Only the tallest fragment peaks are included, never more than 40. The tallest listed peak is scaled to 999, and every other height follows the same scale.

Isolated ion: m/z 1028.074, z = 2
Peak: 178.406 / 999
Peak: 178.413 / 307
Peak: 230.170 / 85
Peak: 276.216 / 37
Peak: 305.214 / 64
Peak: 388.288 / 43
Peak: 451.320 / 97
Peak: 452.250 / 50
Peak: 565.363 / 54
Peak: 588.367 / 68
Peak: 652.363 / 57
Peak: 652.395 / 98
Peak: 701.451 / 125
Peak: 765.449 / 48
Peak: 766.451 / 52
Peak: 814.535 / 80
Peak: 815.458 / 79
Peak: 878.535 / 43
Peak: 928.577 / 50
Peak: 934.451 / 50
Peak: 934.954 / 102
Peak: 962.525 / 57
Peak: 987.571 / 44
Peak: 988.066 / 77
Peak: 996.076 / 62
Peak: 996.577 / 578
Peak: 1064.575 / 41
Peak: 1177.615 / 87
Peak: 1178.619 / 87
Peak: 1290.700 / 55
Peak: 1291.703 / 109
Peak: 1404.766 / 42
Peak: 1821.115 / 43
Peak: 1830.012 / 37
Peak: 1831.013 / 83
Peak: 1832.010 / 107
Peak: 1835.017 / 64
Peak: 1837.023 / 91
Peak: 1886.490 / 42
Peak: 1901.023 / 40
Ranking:
#1 [TMTpro]-M[Oxidation]SLIINTFYSNK[TMTpro] - secure, 99%
Modified residues: a TMTpro tag on the N-terminus, oxidation on M1 and a TMTpro tag on K12 | Monoisotopic mass: 2054.1367 Da | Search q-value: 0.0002 | Residues the ladder does not order: S2-L3, N6-T7
Identified fragments:
451.320,y1
565.363,y2
652.395,y3
815.458,y4
962.525,y5
1177.615,y7
1290.700,y8
452.250,b1
652.363,b3
765.449,b4
878.535,b5
588.367,b3-CH4SO
701.451,b4-CH4SO
814.535,b5-CH4SO
928.577,b6-CH4SO
996.076,p-CH4SO²⁺
305.214,tag ion
1178.619,y7 M+1

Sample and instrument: Source organism: Homo sapiens. Experimental condition: strain: HCT116; material: cell lysate; extract: soluble fraction after 48-58 °C heat gradient; multiplexed treatments: water control, O-acetyl-ADP-ribose, ADP-ribose, nicotinamide, NAD, AMP (1 mM each). The proteins were cleaved with trypsin. Instrument: Orbitrap Fusion Lumos; fragmentation: HCD.